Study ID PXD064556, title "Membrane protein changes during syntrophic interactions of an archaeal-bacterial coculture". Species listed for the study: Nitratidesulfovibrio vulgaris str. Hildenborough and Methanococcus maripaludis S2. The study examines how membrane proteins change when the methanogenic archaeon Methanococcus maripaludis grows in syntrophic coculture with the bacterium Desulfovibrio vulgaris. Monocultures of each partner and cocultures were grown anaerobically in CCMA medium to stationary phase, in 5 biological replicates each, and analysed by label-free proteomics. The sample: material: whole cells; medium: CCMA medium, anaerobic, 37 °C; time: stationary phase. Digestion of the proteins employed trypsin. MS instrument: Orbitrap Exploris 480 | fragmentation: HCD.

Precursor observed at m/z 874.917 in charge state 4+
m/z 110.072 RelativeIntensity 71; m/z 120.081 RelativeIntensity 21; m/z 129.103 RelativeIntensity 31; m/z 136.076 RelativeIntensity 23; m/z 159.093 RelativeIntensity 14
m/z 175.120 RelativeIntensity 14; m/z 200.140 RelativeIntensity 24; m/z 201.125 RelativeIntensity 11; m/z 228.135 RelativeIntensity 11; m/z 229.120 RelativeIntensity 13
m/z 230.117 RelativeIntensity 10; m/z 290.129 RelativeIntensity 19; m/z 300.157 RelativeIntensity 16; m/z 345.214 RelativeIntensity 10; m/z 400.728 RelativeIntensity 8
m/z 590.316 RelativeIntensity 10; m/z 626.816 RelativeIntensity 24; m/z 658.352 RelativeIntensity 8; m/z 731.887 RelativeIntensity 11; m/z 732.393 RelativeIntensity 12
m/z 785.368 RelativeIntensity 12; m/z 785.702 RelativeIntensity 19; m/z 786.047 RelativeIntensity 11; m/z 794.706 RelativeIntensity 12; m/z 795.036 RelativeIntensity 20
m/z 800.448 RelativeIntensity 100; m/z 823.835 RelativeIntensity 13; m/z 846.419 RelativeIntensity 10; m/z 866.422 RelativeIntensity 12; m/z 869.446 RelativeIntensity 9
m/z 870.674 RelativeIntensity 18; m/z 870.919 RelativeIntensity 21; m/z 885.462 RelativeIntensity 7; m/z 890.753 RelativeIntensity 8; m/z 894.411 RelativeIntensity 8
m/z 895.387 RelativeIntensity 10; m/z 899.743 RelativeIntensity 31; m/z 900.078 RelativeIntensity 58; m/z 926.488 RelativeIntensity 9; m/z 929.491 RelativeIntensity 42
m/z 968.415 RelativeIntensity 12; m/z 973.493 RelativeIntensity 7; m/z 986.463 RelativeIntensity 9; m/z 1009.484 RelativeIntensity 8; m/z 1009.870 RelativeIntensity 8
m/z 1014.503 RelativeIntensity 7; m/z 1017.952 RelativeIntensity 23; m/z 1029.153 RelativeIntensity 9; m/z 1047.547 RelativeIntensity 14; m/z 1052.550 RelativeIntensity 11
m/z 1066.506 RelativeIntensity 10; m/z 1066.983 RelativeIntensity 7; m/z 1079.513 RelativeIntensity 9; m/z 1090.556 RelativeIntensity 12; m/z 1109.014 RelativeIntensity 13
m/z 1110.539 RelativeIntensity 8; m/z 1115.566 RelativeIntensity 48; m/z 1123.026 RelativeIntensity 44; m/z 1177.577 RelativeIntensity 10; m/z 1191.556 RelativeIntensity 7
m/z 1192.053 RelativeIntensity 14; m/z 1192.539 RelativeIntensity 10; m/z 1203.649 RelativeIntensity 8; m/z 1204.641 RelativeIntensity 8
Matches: {"DALLKESEQMAYNDAAFVPLHWEPLSWAAR, carrying a calcium ion in place of two protons (+37.947 Da) at an undetermined site": "low, 40%"}
Labelled peaks:
m/z 110.072 RelativeIntensity 71 ion immonium H; m/z 120.081 RelativeIntensity 21 ion immonium F; m/z 129.103 RelativeIntensity 31 ion unknown; m/z 136.076 RelativeIntensity 23 ion immonium Y; m/z 159.093 RelativeIntensity 14 ion immonium W
m/z 175.120 RelativeIntensity 14 ion y1+; m/z 200.140 RelativeIntensity 24 ion unknown; m/z 201.125 RelativeIntensity 11 ion int(LS); m/z 228.135 RelativeIntensity 11 ion unknown; m/z 229.120 RelativeIntensity 13 ion unknown
m/z 230.117 RelativeIntensity 10 ion unknown; m/z 290.129 RelativeIntensity 19 ion unknown; m/z 300.157 RelativeIntensity 16 ion b3+; m/z 345.214 RelativeIntensity 10 ion unknown; m/z 400.728 RelativeIntensity 8 ion y7++
m/z 590.316 RelativeIntensity 10 ion y5+; m/z 626.816 RelativeIntensity 24 ion y10++; m/z 658.352 RelativeIntensity 8 ion unknown; m/z 731.887 RelativeIntensity 11 ion y12++; m/z 732.393 RelativeIntensity 12 ion y12++ 13C
m/z 785.368 RelativeIntensity 12 ion unknown; m/z 785.702 RelativeIntensity 19 ion unknown; m/z 786.047 RelativeIntensity 11 ion unknown; m/z 794.706 RelativeIntensity 12 ion b21+++; m/z 795.036 RelativeIntensity 20 ion b21+++ 13C
m/z 800.448 RelativeIntensity 100 ion y7+; m/z 823.835 RelativeIntensity 13 ion b14++; m/z 846.419 RelativeIntensity 10 ion unknown; m/z 866.422 RelativeIntensity 12 ion unknown; m/z 869.446 RelativeIntensity 9 ion b8-NH3+
m/z 870.674 RelativeIntensity 18 ion precursor-NH3++++; m/z 870.919 RelativeIntensity 21 ion precursor-NH3++++ 13C; m/z 885.462 RelativeIntensity 7 ion unknown; m/z 890.753 RelativeIntensity 8 ion unknown; m/z 894.411 RelativeIntensity 8 ion unknown
m/z 895.387 RelativeIntensity 10 ion unknown; m/z 899.743 RelativeIntensity 31 ion b23+++; m/z 900.078 RelativeIntensity 58 ion b23+++ 13C; m/z 926.488 RelativeIntensity 9 ion unknown; m/z 929.491 RelativeIntensity 42 ion y8+
m/z 968.415 RelativeIntensity 12 ion b17++; m/z 973.493 RelativeIntensity 7 ion unknown; m/z 986.463 RelativeIntensity 9 ion unknown; m/z 1009.484 RelativeIntensity 8 ion unknown; m/z 1009.870 RelativeIntensity 8 ion unknown
m/z 1014.503 RelativeIntensity 7 ion b9+; m/z 1017.952 RelativeIntensity 23 ion b18++; m/z 1029.153 RelativeIntensity 9 ion unknown; m/z 1047.547 RelativeIntensity 14 ion unknown; m/z 1052.550 RelativeIntensity 11 ion unknown
m/z 1066.506 RelativeIntensity 10 ion y27+++; m/z 1066.983 RelativeIntensity 7 ion unknown; m/z 1079.513 RelativeIntensity 9 ion unknown; m/z 1090.556 RelativeIntensity 12 ion unknown; m/z 1109.014 RelativeIntensity 13 ion unknown
m/z 1110.539 RelativeIntensity 8 ion unknown; m/z 1115.566 RelativeIntensity 48 ion y9+; m/z 1123.026 RelativeIntensity 44 ion b20++; m/z 1177.577 RelativeIntensity 10 ion unknown; m/z 1191.556 RelativeIntensity 7 ion b21++
m/z 1192.053 RelativeIntensity 14 ion b21++ 13C; m/z 1192.539 RelativeIntensity 10 ion unknown; m/z 1203.649 RelativeIntensity 8 ion unknown; m/z 1204.641 RelativeIntensity 8 ion unknown